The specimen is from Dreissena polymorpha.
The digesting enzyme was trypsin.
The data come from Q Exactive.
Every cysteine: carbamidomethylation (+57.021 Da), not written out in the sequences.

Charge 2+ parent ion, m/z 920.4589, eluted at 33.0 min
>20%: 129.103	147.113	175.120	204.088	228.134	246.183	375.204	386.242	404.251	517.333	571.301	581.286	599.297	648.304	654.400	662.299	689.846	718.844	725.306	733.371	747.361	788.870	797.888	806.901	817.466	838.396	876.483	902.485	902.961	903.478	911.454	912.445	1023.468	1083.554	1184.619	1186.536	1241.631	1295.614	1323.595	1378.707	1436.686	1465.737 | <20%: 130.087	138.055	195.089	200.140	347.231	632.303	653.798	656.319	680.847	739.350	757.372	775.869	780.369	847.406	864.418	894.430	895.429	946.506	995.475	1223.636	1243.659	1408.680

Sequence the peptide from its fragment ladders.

With a charge of 2+, the precursor at m/z 920.4589 amounts to 1838.903 Da as a neutral molecule.

The y ions, taken from the C-terminus, build up from water plus a proton (19.018):
y1 147.113: +128.095 = K
y2 246.183: +99.070 = V
y3 347.231: +101.048 = T
y4 404.251: +57.020 = G
y5 517.333: +113.082 = L/I
y6 654.400: +137.067 = H
y7 817.466: +163.066 = Y
y8 946.506: +129.040 = E
y9 1083.554: +137.048 = H
y10 1184.619: +101.065 = T
y11 1241.631: +57.012 = G
y12 1378.707: +137.076 = H
y13 1465.737: +87.030 = S
From the end of the y ladder to the whole peptide (MH+): 374.17 = a gap of unknown composition

From the N-terminus, the b series, with one proton (1.007) as its origin:
b2 228.134: +227.127 = a gap that fits A + R, or L/I + N, or Q + V (order open)
b3 375.204: +147.070 = F
b5 599.297: +224.093 = a gap that fits H + S (order open)
b6 656.319: +57.022 = G
b7 757.372: +101.053 = T
b8 894.430: +137.058 = H
b9 1023.468: +129.038 = E
b10 1186.536: +163.068 = Y
b11 1323.595: +137.059 = H
b12 1436.686: +113.091 = L/I

That gives [227.127 Da]FSHGTHEYHLGTVK; these steps do not settle the rest. Each L may be isoleucine.

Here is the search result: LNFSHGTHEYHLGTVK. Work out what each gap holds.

- LN: calculated 227.127, observed 227.127
Total: 1838.906 Da calculated, 1838.903 Da from the precursor.

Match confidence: high
Interpreted peaks: y1-H2O 129.103, y1-NH3 130.087, y1 147.113, internal-HG 195.089, a2 200.140, b2 228.134, y2 246.183, y3 347.231, b3 375.204, y4-H2O 386.242, y4 404.251, y5 517.333, a5 571.301, b5-H2O 581.286, b5 599.297, b11-NH3^2 653.798, y6 654.400, b6 656.319, b11^2 662.299, y12-H2O^2 680.847, y12^2 689.846, b12^2 718.844, y13^2 733.371, b7-H2O 739.350, b13^2 747.361, b7 757.372, b14-H2O^2 788.870, b14^2 797.888, y14^2 806.901, y7 817.466, b15-H2O^2 838.396, b15^2 847.406, b8 894.430, b8 iso1 895.429, precursor-H2O^2 911.454, y8 946.506, a9 995.475, b9 1023.468, y9 1083.554, y10 1184.619, b10 1186.536, y11-H2O 1223.636, y11 1241.631, b11 1323.595, y12 1378.707, a12 1408.680, b12 1436.686, y13 1465.737